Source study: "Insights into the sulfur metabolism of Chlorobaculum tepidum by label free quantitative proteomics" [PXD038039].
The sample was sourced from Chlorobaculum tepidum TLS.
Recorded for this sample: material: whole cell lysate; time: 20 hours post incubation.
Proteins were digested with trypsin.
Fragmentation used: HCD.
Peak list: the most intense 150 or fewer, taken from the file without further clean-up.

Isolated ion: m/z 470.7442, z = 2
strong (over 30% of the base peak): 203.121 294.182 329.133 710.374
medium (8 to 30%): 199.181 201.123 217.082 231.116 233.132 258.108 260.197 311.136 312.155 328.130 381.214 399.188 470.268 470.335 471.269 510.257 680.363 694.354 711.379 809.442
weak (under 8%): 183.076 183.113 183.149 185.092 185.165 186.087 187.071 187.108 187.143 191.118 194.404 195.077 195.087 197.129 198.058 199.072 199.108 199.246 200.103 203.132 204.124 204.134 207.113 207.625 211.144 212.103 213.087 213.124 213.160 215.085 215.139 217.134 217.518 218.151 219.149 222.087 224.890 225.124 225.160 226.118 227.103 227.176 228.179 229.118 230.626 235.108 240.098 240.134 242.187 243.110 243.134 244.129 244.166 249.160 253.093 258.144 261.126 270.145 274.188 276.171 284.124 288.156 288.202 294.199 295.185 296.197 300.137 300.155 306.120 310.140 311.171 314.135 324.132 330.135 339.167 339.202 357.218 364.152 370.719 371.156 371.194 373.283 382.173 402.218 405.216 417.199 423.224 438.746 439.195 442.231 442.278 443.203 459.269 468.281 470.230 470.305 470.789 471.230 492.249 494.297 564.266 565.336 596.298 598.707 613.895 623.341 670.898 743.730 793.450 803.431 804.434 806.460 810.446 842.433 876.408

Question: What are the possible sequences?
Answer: MVSLSEFK - 99%

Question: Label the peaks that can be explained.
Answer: 203.121: a2, 204.124: a2+i, 231.116: b2, 270.145: internal-SLS-H2O, 276.171: y2-H2O, 288.156: internal-SLS, 294.182: y2, 295.185: y2+i, 300.137: b3-H2O, 364.152: internal-SEF, 405.216: y3-H2O, 417.199: internal-SLSE, 423.224: y3, 492.249: y4-H2O, 510.257: y4, 623.341: y5, 710.374: y6, 711.379: y6+i, 809.442: y7, 810.446: y7+i